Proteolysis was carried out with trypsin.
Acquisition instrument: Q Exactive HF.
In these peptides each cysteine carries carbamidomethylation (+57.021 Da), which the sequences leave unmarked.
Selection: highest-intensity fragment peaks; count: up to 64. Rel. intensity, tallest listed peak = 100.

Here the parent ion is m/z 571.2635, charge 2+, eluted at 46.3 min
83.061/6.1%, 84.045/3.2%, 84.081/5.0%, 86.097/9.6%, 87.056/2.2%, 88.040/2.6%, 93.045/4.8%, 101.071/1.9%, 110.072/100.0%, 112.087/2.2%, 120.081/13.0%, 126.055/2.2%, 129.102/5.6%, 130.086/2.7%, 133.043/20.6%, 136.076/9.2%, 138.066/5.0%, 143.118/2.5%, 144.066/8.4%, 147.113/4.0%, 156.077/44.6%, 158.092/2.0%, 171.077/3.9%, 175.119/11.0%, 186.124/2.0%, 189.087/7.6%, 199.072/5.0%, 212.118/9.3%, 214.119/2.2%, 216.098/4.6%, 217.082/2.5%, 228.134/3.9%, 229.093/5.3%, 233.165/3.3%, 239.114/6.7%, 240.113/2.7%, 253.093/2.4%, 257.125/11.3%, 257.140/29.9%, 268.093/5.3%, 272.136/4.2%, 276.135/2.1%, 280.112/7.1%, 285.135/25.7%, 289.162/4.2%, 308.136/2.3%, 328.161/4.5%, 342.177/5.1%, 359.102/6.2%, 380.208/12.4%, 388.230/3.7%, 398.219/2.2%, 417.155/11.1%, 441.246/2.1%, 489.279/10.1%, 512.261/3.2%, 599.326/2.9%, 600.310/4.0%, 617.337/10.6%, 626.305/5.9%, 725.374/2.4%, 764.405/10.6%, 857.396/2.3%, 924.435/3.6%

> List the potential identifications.
HFLNNVCTH
Confidence: highly likely, 95%

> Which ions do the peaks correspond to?
86.097 is L/I immonium, 87.056 is N immonium, 110.072 is H immonium, 120.081 is F immonium, 133.043 is C(cam) immonium, 138.066 is y1-H2O, 156.077 is y1, 186.124 is int. NV-CO, 214.119 is int. NV, 228.134 is int. LN, 229.093 is int. NN, 239.114 is y2-H2O, 257.125 is y2, 257.140 is a2, 285.135 is b2, 328.161 is int. NNV, 342.177 is int. LNN, 380.208 is b3-H2O, 398.219 is b3, 417.155 is y3, 441.246 is int. LNNV, 512.261 is b4, 626.305 is b5, 725.374 is b6, 857.396 is y7
Probably mixed in: DTCFQTVNR (2+, m/z 570.76): 175.119 is y1, 217.082 is b2, 289.162 is y2, 388.230 is y3, 489.279 is y4, 617.337 is y5, 764.405 is y6, 924.435 is y7